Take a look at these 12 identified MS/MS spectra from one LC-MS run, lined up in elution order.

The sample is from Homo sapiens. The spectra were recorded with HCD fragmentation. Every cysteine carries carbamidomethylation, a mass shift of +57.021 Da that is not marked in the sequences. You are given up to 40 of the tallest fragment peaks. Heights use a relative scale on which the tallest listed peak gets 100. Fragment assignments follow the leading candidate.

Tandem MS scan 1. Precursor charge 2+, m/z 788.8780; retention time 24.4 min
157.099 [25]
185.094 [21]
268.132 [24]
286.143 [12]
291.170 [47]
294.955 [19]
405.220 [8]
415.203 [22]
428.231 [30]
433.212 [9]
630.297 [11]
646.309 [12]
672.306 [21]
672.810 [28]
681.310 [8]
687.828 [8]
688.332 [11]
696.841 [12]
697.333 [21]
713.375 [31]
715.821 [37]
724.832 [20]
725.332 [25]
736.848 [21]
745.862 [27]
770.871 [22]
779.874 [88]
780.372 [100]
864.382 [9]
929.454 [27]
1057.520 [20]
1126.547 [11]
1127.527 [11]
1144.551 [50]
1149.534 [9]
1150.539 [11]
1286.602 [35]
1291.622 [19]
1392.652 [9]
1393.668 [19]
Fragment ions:
a2+: 157.099
b2+: 185.094
b3-H2O+: 268.132
b3+: 286.143
y3+: 291.170
a4+: 405.220
b4-H2O+: 415.203
y4+: 428.231
b4+: 433.212
b6-H2O+: 630.297
y11++: 646.309
b12++: 672.306
b12++ M+1: 672.810
y12-H2O++: 687.828
y12-NH3++: 688.332
y12++: 696.841
y6+: 713.375
b13++: 715.821
y13-NH3++: 736.848
parent-H2O++: 779.874
parent-NH3++: 780.372
b8+: 864.382
y8+: 929.454
y9+: 1057.520
y10-H2O+: 1126.547
y10-NH3+: 1127.527
y10+: 1144.551
b10+: 1149.534
b10+ M+1: 1150.539
b11+: 1286.602
y11+: 1291.622
y12+: 1392.652
ID: SPTFSQTDREHGSK [99%]
Share of listed intensity explained: 83%

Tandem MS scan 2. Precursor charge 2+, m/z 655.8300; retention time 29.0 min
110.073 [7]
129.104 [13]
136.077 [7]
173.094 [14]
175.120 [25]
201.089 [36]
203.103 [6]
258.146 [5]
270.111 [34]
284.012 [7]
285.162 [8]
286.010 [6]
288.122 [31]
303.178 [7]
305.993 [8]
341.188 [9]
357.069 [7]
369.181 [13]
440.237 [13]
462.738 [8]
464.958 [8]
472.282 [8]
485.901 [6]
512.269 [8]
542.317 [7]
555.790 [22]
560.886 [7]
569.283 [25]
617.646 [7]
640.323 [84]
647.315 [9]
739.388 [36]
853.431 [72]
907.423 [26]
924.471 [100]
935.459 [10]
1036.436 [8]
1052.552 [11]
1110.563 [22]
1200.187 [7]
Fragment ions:
imm(H): 110.073
a2+: 173.094
y1+: 175.120
b2+: 201.089
int SVA: 258.146
b3-H2O+: 270.111
b3+: 288.122
y2+: 303.178
b4-H2O+: 369.181
y3+: 440.237
y8++: 462.738
y9++: 512.269
y10++: 555.790
y4+: 569.283
y5+: 640.323
parent-NH3++: 647.315
y6+: 739.388
y7+: 853.431
y8+: 924.471
y10+: 1110.563
ID: AESVANVAEHQR [99%]
Share of listed intensity explained: 77%

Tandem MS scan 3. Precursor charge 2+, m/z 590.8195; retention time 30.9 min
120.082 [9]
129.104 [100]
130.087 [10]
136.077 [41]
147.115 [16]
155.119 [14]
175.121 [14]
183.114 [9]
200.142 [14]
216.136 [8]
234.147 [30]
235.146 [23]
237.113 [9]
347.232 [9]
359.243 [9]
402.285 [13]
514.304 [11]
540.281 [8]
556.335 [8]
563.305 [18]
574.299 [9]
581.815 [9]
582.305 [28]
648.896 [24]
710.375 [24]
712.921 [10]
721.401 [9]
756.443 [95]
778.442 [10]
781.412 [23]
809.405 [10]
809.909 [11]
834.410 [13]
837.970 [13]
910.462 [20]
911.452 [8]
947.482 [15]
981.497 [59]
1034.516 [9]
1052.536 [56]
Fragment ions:
imm(F): 120.082
y1-H2O+: 129.104
y1-NH3+: 130.087
y1+: 147.115
b2-NH3+: 183.114
b2+: 200.142
y2-H2O+: 216.136
y2+: 234.147
y3+: 347.232
y5+: 563.305
parent-H2O++: 581.815
parent-NH3++: 582.305
y6+: 710.375
y7+: 781.412
b8+: 834.410
y8+: 910.462
b9+: 947.482
y9+: 981.497
b10+: 1034.516
y10+: 1052.536
ID: KAAEAFSELSK [99%]
Share of listed intensity explained: 58%

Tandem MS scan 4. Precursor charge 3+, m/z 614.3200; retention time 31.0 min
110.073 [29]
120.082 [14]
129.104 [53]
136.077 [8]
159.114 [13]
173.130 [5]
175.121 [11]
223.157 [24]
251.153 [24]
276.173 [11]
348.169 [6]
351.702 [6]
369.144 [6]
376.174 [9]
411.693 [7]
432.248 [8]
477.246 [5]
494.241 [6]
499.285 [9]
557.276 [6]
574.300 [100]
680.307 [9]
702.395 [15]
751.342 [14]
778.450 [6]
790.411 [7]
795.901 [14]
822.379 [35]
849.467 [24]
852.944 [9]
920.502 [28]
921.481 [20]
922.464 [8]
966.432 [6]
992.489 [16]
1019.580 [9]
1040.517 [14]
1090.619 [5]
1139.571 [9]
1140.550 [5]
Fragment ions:
imm(H): 110.073
imm(F): 120.082
y1+: 175.121
a2+: 223.157
b2+: 251.153
int FK: 276.173
b3-H2O+: 348.169
y6++: 351.702
b7++: 376.174
b8++: 411.693
y4+: 477.246
b4+: 494.241
y5-NH3+: 557.276
y5+: 574.300
b6+: 680.307
y6+: 702.395
b7+: 751.342
y15++: 795.901
b8+: 822.379
y7+: 849.467
y8+: 920.502
b10+: 992.489
y9+: 1019.580
y10+: 1090.619
ID: HLDQGEAAVAFKPTSNR [99%]
Share of listed intensity explained: 70%

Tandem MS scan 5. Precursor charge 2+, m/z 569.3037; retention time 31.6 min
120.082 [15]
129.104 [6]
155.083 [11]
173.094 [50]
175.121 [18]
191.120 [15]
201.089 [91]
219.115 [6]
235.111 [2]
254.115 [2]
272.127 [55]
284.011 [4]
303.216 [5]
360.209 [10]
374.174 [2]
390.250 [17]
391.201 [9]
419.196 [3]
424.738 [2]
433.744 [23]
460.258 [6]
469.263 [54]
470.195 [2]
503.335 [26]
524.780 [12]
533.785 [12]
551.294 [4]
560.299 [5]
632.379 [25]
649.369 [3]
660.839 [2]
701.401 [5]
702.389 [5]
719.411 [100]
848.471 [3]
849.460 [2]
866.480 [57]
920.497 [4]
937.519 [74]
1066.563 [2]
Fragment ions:
imm(F): 120.082
a2+: 173.094
y1+: 175.121
int AF-CO: 191.120
b2+: 201.089
int AF: 219.115
int FS: 235.111
b3-H2O+: 254.115
b3+: 272.127
y2+: 303.216
y6++: 360.209
y3+: 390.250
a4+: 391.201
b4+: 419.196
y7-H2O++: 424.738
y7++: 433.744
y8-H2O++: 460.258
y8++: 469.263
y4+: 503.335
y9-H2O++: 524.780
y9++: 533.785
parent-H2O++: 560.299
y5+: 632.379
y6-H2O+: 701.401
y6-NH3+: 702.389
y6+: 719.411
y7-H2O+: 848.471
y7-NH3+: 849.460
y7+: 866.480
y8-NH3+: 920.497
y8+: 937.519
y9+: 1066.563
ID: AEAFSELSKR [99%]
Share of listed intensity explained: 95%

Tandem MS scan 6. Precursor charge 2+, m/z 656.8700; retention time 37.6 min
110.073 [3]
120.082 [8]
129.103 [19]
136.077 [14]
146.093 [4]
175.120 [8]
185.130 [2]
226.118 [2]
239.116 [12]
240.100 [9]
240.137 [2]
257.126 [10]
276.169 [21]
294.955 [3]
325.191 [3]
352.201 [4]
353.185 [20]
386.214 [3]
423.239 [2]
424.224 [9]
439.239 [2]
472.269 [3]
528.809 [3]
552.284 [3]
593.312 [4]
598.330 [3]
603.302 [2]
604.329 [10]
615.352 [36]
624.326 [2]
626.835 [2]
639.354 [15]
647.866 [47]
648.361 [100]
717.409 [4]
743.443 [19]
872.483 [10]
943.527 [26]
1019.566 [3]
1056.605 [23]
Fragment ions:
y1+: 175.120
int LA: 185.130
b2-H2O+: 239.116
b2-NH3+: 240.100
b2+: 257.126
y2+: 276.169
b3-H2O+: 352.201
b3-NH3+: 353.185
b4-H2O+: 423.239
b4-NH3+: 424.224
y8++: 472.269
y9++: 528.809
b5-H2O+: 552.284
y5-NH3+: 598.330
y5+: 615.352
parent-H2O++: 647.866
parent-NH3++: 648.361
y6+: 743.443
y7+: 872.483
y8+: 943.527
b9-H2O+: 1019.566
y9+: 1056.605
ID: QQLAEKPLETR [99%]
Share of listed intensity explained: 78%

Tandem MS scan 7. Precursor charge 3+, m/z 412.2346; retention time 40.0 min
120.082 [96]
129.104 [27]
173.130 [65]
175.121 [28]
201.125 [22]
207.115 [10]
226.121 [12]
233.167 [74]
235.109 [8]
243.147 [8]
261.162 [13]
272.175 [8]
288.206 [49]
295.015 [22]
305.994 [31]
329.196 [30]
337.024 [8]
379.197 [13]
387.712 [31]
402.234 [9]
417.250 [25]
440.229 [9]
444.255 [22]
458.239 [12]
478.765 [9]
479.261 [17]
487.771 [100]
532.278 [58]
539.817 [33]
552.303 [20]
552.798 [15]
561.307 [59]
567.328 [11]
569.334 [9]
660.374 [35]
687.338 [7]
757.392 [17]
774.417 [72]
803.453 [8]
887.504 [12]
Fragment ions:
imm(F): 120.082
int SL-CO: 173.130
y1+: 175.121
int SL: 201.125
int FS-CO: 207.115
a2+: 233.167
int FS: 235.109
int NK: 243.147
b2+: 261.162
y2+: 288.206
y6-NH3++: 379.197
y6++: 387.712
y3+: 417.250
y7++: 444.255
y8-H2O++: 478.765
y8-NH3++: 479.261
y8++: 487.771
y4+: 532.278
y9-H2O++: 552.303
y9-NH3++: 552.798
y9++: 561.307
y5+: 660.374
y6-NH3+: 757.392
y6+: 774.417
y7+: 887.504
ID: LFSLNKDELR [99%]
Share of listed intensity explained: 79%

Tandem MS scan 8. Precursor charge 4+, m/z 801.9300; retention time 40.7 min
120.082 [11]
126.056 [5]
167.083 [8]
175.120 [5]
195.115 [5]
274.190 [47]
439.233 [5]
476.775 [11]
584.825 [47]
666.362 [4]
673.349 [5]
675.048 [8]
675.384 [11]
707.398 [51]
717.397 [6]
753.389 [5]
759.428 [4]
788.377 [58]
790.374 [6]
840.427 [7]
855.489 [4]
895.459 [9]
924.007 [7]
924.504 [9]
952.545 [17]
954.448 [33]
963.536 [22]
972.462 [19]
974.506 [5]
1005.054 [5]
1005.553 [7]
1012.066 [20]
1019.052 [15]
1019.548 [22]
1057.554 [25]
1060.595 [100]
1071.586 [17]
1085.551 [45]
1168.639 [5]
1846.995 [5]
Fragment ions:
y1+: 175.120
y3++: 195.115
y2+: 274.190
y11++: 584.825
b6+: 673.349
y20+++: 675.048
y20+++ M+1: 675.384
y21+++: 707.398
y6+: 717.397
b7+: 788.377
b9-H2O+: 954.448
y19++: 963.536
b9+: 972.462
y20++: 1012.066
b20++: 1019.052
b20++ M+1: 1019.548
a10+: 1057.554
y21++: 1060.595
y10+: 1071.586
b10+: 1085.551
y11+: 1168.639
ID: RMISNADPSIPPPPRAPAPAPPGTVTQVDVR [90%]
Share of listed intensity explained: 81%

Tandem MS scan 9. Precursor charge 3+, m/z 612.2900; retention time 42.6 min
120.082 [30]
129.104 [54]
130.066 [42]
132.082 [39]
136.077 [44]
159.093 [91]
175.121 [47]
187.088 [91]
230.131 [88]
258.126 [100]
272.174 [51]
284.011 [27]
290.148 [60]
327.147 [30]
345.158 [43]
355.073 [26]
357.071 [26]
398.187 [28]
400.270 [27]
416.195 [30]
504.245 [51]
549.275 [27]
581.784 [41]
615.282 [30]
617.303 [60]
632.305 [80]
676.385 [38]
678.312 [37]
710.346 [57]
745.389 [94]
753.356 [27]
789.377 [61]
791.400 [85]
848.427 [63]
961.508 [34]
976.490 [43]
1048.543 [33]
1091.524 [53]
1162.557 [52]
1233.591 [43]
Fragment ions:
imm(F): 120.082
imm(W): 159.093
y1+: 175.121
a2+: 230.131
b2+: 258.126
y2+: 272.174
b3-H2O+: 327.147
b3+: 345.158
b4-H2O+: 398.187
y3+: 400.270
b4+: 416.195
y10++: 581.784
y11++: 617.303
y5+: 676.385
y12++: 710.346
y14++: 789.377
y6+: 791.400
y7+: 848.427
y8+: 976.490
y9+: 1091.524
y10+: 1162.557
y11+: 1233.591
ID: AWSAWAADQGDFEKPR [90%]
Share of listed intensity explained: 59%

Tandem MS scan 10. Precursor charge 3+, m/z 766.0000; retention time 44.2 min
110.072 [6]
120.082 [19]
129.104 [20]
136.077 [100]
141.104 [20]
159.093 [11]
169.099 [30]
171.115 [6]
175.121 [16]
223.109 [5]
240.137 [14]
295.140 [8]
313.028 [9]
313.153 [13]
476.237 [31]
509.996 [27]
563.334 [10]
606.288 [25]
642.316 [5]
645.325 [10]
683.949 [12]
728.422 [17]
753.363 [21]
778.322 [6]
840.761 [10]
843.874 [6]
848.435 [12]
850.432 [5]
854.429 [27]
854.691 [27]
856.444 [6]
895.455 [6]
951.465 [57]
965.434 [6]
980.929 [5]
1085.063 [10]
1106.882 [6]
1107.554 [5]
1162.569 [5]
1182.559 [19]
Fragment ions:
imm(F): 120.082
imm(Y): 136.077
y1+: 175.121
y5-NH3++: 295.140
int PSQ: 313.153
y8++: 476.237
y5+: 606.288
y6+: 753.363
y8+: 951.465
y11+: 1182.559
ID: [+42.0106]-MYPSQMNGYGSSPTFSQTDR [90%]
Share of listed intensity explained: 47%

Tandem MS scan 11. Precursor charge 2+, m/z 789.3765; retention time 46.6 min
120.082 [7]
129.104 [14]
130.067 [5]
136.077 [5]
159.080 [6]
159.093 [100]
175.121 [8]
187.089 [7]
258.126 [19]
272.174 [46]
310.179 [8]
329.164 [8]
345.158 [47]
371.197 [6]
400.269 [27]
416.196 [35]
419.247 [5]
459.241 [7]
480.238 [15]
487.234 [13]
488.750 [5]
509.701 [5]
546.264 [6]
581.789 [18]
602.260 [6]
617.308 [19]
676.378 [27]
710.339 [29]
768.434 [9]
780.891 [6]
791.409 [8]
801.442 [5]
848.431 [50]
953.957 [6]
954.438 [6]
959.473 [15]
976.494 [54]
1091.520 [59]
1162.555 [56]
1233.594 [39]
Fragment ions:
imm(F): 120.082
b2+: 159.080
imm(W): 159.093
y1+: 175.121
int AW: 258.126
y2+: 272.174
int AWA: 329.164
b3+: 345.158
y3+: 400.269
b4+: 416.196
a5+: 459.241
y8-NH3++: 480.238
b5+: 487.234
y8++: 488.750
y9++: 546.264
y10++: 581.789
b6+: 602.260
y11++: 617.308
y5+: 676.378
y12++: 710.339
y6+: 791.409
y7+: 848.431
y8-NH3+: 959.473
y8+: 976.494
y9+: 1091.520
y10+: 1162.555
y11+: 1233.594
ID: SAWAADQGDFEKPR [99%]
Share of listed intensity explained: 89%

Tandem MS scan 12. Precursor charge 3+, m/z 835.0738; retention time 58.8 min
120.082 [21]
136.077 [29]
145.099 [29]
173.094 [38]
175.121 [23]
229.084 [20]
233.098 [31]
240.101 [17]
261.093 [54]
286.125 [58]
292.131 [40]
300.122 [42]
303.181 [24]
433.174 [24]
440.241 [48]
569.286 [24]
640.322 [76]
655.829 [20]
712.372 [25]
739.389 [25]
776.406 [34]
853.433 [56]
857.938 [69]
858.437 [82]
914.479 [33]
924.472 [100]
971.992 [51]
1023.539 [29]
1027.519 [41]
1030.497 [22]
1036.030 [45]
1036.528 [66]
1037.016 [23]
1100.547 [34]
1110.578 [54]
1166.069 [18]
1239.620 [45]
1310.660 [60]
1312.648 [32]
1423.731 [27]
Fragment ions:
imm(Y): 136.077
a2+: 145.099
b2+: 173.094
y1+: 175.121
int TM: 233.098
int ME: 261.093
b3-H2O+: 286.125
int YQ: 292.131
y2+: 303.181
b4+: 433.174
y3+: 440.241
y4+: 569.286
y5+: 640.322
y12++: 655.829
y13++: 712.372
y6+: 739.389
y14++: 776.406
y7+: 853.433
y15++: 857.938
y15++ M+1: 858.437
y16++: 914.479
y8+: 924.472
y17++: 971.992
y9+: 1023.539
y18-NH3++: 1027.519
y18++: 1036.030
y18++ M+1: 1036.528
y19++: 1100.547
y10+: 1110.578
y20++: 1166.069
y11+: 1239.620
y12+: 1310.660
y13+: 1423.731
ID: ATMEQDLYQLAESVANVAEHQR [99%]
Share of listed intensity explained: 89%